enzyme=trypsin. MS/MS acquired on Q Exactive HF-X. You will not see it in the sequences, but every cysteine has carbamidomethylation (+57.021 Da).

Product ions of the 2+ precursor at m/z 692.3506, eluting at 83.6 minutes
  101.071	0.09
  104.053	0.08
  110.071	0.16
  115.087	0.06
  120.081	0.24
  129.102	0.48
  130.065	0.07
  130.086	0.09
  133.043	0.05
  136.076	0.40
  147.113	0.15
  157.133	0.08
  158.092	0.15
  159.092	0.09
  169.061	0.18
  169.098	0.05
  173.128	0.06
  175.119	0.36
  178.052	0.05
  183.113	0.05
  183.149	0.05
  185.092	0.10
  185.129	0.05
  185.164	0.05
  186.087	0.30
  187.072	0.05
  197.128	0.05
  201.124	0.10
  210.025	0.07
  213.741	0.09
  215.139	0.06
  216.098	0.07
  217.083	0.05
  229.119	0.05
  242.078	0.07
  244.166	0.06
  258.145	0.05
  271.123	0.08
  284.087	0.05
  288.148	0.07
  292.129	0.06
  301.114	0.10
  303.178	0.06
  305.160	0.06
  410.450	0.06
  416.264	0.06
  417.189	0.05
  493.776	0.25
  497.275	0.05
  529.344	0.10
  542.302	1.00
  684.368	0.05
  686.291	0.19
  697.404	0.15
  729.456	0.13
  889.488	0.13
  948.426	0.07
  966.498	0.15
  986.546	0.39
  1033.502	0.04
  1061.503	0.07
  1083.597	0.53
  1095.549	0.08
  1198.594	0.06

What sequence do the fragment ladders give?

A neutral mass of 1382.687 Da follows from the precursor at m/z 692.3506 with charge 2+.

y ladder from the C-terminus, baseline water + proton = 19.018:
y1 175.119: +156.101 = R
y2 303.178: +128.059 = Q
y3 416.264: +113.086 = L/I
y4 529.344: +113.080 = L/I
y6 729.456: +200.112 = a gap, perhaps L/I + S, or T + V
y7 889.488: +160.032 = C(+57.02)
y8 986.546: +97.058 = P
y9 1083.597: +97.051 = P
MH+ exceeds the last y ion by 300.10, corresponding to a gap (residues unknown)

b-ion series, N-terminus onward, starting at 1.007 (a proton):
b2 186.087: +185.080 = a gap, perhaps A + N, or G + Q
b3 301.114: +115.027 = D

These singly charged ions give only part of the sequence: <185.080>DPPC<200.112>LLQR. Each L may be isoleucine.

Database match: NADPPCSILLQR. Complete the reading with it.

185.080 = NA (calculated 185.080)
200.112 = SI (calculated 200.116)
The whole peptide comes to 1382.698 Da, against 1382.687 measured.

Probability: 90%
Peak labels: 101.071 (imm(Q)), 133.043 (imm(C(cam))), 158.092 (a2+), 169.061 (b2-NH3+), 173.128 (SI-CO internal), 175.119 (y1+), 183.113 (SI-H2O internal), 186.087 (b2+), 187.072 (AD internal), 201.124 (SI internal), 284.087 (b3-NH3+), 301.114 (b3+), 303.178 (y2+), 416.264 (y3+), 493.776 (y8++), 529.344 (y4+), 542.302 (y9++), 729.456 (y6+), 889.488 (y7+), 986.546 (y8+), 1083.597 (y9+)